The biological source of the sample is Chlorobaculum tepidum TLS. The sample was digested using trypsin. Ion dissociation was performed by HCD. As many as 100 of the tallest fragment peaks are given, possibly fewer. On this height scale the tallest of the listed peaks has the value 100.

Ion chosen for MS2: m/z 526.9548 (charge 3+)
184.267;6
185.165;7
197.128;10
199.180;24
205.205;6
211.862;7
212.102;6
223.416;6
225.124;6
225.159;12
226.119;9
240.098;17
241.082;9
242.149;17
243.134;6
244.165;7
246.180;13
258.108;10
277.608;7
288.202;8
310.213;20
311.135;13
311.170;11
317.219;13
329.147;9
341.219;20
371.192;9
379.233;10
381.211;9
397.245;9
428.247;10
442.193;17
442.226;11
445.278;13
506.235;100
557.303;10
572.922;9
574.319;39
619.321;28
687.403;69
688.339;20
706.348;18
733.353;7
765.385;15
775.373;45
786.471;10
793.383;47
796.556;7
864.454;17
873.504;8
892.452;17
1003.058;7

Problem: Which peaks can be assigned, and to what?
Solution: 225.12 IE-H2O internal, 240.10 EQ-H2O internal, 243.13 IE internal, 246.18 y2, 258.11 EQ internal, 311.14 EQA-H2O internal, 317.22 y3, 329.15 EQA internal, 371.19 IEQ internal, 428.25 y4-NH3, 442.23 IEQA internal, 445.28 y4, 506.24 b4, 574.32 y5, 619.32 b5, 687.40 y6, 688.34 b6-H2O, 706.35 b6, 765.39 a7, 775.37 b7-H2O, 786.47 y7, 793.38 b7, 864.45 a8, 873.50 y8, 892.45 b8

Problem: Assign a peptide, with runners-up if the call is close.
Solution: RYADLSSVIEQAVK
Reliability: 99%

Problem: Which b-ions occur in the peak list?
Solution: b4, b5, b6, b7 and b8.

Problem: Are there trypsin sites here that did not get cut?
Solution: Missed after R1; count 1.